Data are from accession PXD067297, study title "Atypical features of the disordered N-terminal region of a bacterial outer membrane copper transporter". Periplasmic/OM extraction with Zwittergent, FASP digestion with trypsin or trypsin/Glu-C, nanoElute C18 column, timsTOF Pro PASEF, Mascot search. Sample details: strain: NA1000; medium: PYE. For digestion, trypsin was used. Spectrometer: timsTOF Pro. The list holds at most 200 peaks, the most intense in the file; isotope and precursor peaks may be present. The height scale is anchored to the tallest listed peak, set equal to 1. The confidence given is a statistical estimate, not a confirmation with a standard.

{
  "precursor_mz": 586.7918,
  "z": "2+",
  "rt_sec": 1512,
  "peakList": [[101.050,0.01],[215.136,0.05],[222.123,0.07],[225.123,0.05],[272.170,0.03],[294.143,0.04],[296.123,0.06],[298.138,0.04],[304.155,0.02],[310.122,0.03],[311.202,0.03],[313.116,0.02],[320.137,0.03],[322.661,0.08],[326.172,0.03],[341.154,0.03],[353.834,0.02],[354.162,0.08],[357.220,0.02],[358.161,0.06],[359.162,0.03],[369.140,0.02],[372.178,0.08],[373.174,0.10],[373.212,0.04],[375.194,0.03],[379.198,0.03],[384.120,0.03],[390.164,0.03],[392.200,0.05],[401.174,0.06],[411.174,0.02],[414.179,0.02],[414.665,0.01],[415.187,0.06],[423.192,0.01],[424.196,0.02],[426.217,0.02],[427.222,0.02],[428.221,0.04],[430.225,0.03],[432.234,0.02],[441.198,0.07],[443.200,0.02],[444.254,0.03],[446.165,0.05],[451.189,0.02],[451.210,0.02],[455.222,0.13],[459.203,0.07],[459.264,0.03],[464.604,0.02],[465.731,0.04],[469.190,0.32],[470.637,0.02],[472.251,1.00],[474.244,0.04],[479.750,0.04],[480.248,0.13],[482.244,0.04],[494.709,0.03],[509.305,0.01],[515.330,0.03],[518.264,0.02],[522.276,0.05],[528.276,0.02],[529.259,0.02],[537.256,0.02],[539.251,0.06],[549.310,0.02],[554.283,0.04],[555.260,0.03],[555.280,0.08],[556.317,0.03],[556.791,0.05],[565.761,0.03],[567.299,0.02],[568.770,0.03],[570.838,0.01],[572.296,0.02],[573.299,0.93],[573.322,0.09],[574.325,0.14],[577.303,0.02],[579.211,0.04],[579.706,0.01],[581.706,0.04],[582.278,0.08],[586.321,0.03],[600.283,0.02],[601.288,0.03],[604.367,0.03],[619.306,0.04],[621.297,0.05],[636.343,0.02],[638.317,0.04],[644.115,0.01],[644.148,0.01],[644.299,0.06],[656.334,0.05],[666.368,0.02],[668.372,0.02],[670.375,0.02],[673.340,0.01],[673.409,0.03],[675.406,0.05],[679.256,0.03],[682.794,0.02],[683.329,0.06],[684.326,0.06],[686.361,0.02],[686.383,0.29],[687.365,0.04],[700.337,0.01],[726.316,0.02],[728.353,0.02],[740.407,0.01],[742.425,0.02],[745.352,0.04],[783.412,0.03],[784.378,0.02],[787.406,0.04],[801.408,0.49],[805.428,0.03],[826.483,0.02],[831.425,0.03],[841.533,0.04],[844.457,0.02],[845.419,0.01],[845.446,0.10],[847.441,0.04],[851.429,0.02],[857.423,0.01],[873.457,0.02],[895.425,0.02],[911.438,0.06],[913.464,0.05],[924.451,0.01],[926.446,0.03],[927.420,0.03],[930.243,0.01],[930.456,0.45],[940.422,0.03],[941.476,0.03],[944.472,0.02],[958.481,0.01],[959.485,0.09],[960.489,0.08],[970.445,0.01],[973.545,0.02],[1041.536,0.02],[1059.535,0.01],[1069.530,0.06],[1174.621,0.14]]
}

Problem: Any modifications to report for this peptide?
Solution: None.

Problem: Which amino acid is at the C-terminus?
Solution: Arginine, i.e. R.

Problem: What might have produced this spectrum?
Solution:
* ELEDLTPAER (prob. 0.99)

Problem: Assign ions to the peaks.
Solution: [(472.251, "y4"), (573.299, "y5"), (801.408, "y7"), (930.456, "y8"), (469.190, "b4-H2O"), (686.383, "y6"), (455.222, "y4-NH3"), (354.162, "b3-H2O"), (372.178, "b3"), (582.278, "b5-H2O"), (555.280, "y5-H2O"), (358.161, "internal-LED"), (683.329, "b6-H2O"), (392.200, "y7-H2O 2+"), (522.276, "y9 2+"), (215.136, "a2"), (225.123, "b2-H2O"), (298.138, "internal-PAE"), (465.731, "y8 2+"), (375.194, "y3"), (783.412, "y7-H2O"), (668.372, "y6-H2O"), (851.429, "b8-H2O"), (784.378, "y7-NH3"), (427.222, "internal-DLTP"), (572.296, "a5"), (600.283, "b5")]

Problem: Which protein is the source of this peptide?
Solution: HIT1 protein (CCNA_03772, A0A0H3CE99), residues 47 to 56.

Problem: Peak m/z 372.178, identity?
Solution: m/z 372.178: b3, the first 3 residues (ELE), charge 1+.

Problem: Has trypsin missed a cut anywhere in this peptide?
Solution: No missed sites.

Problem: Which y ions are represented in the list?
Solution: y3, y4, y5, y6, y7, y8 and y9.